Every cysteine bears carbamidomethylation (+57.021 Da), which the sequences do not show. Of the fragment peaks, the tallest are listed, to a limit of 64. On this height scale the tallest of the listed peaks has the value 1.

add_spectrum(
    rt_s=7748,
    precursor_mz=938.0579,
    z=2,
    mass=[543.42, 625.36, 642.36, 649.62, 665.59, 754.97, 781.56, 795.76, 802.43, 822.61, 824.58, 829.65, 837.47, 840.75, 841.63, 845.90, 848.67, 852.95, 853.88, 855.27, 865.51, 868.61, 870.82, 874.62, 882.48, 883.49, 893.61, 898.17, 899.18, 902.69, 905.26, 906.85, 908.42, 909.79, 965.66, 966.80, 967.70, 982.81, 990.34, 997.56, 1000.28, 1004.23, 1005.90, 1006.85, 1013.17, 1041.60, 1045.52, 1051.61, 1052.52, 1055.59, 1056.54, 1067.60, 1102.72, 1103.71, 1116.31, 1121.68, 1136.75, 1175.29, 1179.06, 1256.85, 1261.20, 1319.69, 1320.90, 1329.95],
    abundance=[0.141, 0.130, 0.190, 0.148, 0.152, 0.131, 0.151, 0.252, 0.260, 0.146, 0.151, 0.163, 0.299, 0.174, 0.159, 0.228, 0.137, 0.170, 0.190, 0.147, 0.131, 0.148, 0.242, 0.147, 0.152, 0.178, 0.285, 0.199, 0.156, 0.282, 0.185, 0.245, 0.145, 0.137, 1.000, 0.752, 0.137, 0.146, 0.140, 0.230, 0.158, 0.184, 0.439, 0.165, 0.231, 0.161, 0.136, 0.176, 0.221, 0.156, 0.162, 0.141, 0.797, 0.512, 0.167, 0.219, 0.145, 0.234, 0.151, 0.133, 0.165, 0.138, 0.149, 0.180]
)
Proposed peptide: WVLFNLHPLLSIGLPR, 98%
Elemental formula: C92H143N23O19; Calculated monoisotopic mass: 1874.0931 Da; Share of listed intensity explained: 34%; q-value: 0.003; Measured neutral mass: 1874.101 Da
What each peak is:
ion	m/z
y6-NH3	625.36
y6 or b5-H2O	642.36
y12(2+)	665.59
y14(2+)	795.76
y8	868.61
a7	882.48
b7-NH3	893.61
y9	965.66
y9 isotope	966.80
y10	1102.72
y10 isotope	1103.71
b11	1320.90
y12	1329.95

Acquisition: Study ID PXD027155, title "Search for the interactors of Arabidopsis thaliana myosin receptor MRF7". Taxonomy: Arabidopsis thaliana. Recorded for this sample: strain: Col-0; material: whole seedlings; genotype: wild type; treatment: GFP-Trap pull-down; time: 2 weeks; medium: half-strength MS agar; extract: GFP-Trap co-immunoprecipitate, in-gel trypsin digest. The digestion used trypsin. Instrument and fragmentation method: LTQ Orbitrap Velos, CID. Fragment tolerance: 0.5 m/z.